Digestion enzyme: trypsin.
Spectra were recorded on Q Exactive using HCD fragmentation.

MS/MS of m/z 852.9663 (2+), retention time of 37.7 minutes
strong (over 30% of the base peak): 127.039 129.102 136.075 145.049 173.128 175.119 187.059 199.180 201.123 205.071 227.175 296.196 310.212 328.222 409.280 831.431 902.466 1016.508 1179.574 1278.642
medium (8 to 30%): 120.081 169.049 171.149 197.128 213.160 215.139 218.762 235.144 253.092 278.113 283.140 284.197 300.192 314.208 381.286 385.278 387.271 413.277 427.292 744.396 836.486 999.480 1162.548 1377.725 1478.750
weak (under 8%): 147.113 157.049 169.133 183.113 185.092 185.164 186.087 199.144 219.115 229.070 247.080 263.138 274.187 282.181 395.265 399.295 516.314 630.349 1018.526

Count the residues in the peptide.
Length: 15 residues.

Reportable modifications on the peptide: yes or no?
No, none to report.

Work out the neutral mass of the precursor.
Multiplying (m/z − 1.00728) by 2 gives a neutral mass of 1703.918 Da.

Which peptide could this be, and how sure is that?
ILTVVYNASNNELVR
Est. probability: 99%

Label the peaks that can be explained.
1179.57 [y10], 310.21 [b3-H2O], 227.18 [b2], 199.18 [a2], 1016.51 [y9], 1278.64 [y11], 175.12 [y1], 201.12 [internal-TV], 831.43 [y7], 328.22 [b3], 409.28 [b4-H2O], 902.47 [y8], 173.13 [internal-TV-CO], 296.20 [internal-LTV-H2O], 136.08 [Y immonium], 300.19 [internal-TVV], 413.28 [internal-LTVV], 215.14 [internal-LT], 387.27 [y3], 744.40 [y6], 999.48 [y9-NH3], 314.21 [internal-LTV], 1478.75 [y13], 1162.55 [y10-NH3], 197.13 [internal-LT-H2O], 427.29 [b4], 278.11 [internal-YN], 235.14 [internal-VY-CO], 213.16 [internal-LV], 171.15 [internal-VV-CO], 199.14 [internal-VV], 263.14 [internal-VY], 183.11 [internal-TV-H2O], 274.19 [y2], 516.31 [y4], 282.18 [internal-TVV-H2O], 399.30 [a4], 185.16 [internal-LV-CO], 186.09 [internal-NA]